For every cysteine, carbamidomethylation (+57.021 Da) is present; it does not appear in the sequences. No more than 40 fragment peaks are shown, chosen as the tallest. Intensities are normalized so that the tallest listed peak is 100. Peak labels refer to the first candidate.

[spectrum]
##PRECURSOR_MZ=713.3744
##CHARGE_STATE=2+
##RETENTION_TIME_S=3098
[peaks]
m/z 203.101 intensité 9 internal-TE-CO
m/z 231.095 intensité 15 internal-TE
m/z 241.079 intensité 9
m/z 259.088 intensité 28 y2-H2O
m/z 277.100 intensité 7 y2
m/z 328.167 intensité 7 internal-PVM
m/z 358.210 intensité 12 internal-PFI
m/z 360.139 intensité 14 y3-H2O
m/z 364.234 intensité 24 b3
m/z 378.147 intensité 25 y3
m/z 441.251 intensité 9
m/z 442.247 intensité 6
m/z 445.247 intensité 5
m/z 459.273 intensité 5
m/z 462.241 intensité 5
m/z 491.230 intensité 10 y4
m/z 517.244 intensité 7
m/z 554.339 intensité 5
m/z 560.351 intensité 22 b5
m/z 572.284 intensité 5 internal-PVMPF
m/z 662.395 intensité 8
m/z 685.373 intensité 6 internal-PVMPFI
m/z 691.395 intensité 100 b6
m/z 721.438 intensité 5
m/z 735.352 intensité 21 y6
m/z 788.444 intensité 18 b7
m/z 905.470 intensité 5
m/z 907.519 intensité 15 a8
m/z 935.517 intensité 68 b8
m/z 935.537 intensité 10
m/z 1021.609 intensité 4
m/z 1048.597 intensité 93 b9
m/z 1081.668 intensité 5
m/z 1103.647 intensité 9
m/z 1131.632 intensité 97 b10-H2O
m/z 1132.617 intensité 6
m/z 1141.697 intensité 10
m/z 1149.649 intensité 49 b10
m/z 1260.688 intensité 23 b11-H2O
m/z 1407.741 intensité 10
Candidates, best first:
1. LLHPVMPFITEE (very high)
Modified residues: none
Elemental formula: C67H104N14O18S
Theoretical neutral mass: 1424.7374 Da
Cleavages seen: 7 of 11
Source protein: Valine--tRNA ligase (valS, Q9A8N3)
Protein's organism: Caulobacter vibrioides
Peptide ends: one end was not made by the enzyme

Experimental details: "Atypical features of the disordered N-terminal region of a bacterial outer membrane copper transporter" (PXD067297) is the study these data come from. The sample was obtained from Caulobacter vibrioides NA1000. Sample conditions: strain: NA1000; medium: PYE. The protease used was trypsin. Tandem mass spectra were obtained on timsTOF Pro.